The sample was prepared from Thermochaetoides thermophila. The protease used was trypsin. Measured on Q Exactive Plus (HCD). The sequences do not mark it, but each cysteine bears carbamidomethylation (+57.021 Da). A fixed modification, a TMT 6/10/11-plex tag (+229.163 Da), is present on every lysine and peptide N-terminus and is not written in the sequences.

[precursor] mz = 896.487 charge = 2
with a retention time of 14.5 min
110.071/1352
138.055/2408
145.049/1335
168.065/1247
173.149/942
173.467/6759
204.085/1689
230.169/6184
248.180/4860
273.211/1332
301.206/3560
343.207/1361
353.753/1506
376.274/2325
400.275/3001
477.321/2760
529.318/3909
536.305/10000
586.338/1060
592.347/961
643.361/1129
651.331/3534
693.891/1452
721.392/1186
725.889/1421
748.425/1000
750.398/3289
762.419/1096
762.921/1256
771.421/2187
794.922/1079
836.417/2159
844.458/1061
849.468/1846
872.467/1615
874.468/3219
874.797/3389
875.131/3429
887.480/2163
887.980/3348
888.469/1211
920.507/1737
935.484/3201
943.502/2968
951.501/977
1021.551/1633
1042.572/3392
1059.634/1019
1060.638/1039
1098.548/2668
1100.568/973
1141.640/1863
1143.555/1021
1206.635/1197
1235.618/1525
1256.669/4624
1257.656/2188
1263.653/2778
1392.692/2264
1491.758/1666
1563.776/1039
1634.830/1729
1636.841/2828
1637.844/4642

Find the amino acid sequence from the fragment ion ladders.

Precursor: m/z 896.487; charge: 2+; neutral mass: 1790.959 Da.

In the y series, reading runs from the C-terminus and begins at water plus a proton (19.018):
y1 376.274: +357.256 = K(+229.16)
y2 536.305: +160.031 = C(+57.02)
y3 651.331: +115.026 = D
y4 750.398: +99.067 = V
y5 849.468: +99.070 = V
y6 920.507: +71.039 = A
y7 1021.551: +101.044 = T
y9 1206.635: +185.084 = possibly A + N, or G + Q (order not shown)
y10 1263.653: +57.018 = G
y11 1392.692: +129.039 = tentatively E
y12 1491.758: +99.066 = V
Beyond the last y ion, up to the whole peptide (MH+): 300.21 = A with the terminal +229.16

Beginning at a proton (1.007), read the b ions from the N-terminus:
b1 301.206: +300.199 = A with the terminal +229.16
b2 400.275: +99.069 = V
b3 529.318: +129.043 = tentatively E
b4 586.338: +57.020 = G
b5 643.361: +57.023 = G
b6 771.421: +128.060 = Q
b7 872.467: +101.046 = T
b8 943.502: +71.035 = A
b9 1042.572: +99.070 = V
b10 1141.640: +99.068 = V
b11 1256.669: +115.029 = D
Subtracting water and the last b ion from MH+: 517.29 = possibly C(+57.02) + K(+229.16) (order not shown)

That gives AV<gap 129.043>GGQTAVVDCK; these steps do not settle the rest.

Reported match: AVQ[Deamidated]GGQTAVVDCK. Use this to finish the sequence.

129.043: Q[Deamidated], 129.043 by calculation
Whole peptide: calculated 1790.960 Da, measured 1790.959.

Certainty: 99%
Matched peaks: 376.274 = y1, 536.305 = y2, 651.331 = y3, 750.398 = y4, 849.468 = y5, 920.507 = y6, 1021.551 = y7, 1206.635 = y9, 1263.653 = y10, 1392.692 = y11, 1491.758 = y12, 301.206 = b1, 400.275 = b2, 529.318 = b3, 586.338 = b4, 643.361 = b5, 771.421 = b6, 872.467 = b7, 943.502 = b8, 1042.572 = b9, 1141.640 = b10, 1256.669 = b11, 273.211 = a1, 887.480 = parent-H2O^2+, 887.980 = parent-NH3^2+, 230.169 = intact tag